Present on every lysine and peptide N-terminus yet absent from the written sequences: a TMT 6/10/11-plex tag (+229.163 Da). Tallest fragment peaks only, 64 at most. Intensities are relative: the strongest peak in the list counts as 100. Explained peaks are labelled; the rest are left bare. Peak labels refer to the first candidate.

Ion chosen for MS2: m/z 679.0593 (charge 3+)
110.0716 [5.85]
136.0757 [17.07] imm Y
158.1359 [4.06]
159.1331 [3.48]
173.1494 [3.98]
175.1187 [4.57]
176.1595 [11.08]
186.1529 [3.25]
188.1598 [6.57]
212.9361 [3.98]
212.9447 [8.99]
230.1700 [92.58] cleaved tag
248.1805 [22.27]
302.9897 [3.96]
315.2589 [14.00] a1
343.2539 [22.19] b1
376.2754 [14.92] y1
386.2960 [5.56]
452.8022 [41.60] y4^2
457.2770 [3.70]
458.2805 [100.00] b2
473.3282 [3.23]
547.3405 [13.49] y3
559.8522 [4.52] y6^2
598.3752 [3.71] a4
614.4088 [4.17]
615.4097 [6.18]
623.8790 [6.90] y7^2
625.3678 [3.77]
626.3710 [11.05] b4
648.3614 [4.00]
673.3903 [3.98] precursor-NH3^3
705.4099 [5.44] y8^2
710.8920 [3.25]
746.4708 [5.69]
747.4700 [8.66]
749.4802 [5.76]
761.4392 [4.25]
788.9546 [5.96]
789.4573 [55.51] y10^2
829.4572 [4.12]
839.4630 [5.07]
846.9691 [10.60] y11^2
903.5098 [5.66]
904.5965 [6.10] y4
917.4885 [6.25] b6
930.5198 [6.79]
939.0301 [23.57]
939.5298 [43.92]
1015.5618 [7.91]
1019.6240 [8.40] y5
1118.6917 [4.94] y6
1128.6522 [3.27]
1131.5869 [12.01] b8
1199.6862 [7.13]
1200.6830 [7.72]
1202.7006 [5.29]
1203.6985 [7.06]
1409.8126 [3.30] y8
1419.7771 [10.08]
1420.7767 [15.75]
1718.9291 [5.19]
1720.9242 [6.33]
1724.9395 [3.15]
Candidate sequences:
1. LDPAYQVDKGNK, 99%
Molecular formula: C83[13C]12H154N19[15N]3O26 | Monoisotopic mass: 2034.1718 Da | Error: -7.7 ppm | Backbone bonds with an ion: 9 of 11 | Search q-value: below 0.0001 | From protein: Myosin-binding protein C, fast-type (MYBPC2, A0A3Q2KR66) | Location: 331-342 | Taxon: Equus caballus

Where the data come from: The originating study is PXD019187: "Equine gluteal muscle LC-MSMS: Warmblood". The origin of the sample is Equus caballus. The proteins were cleaved with trypsin. Instrument = Q Exactive HF.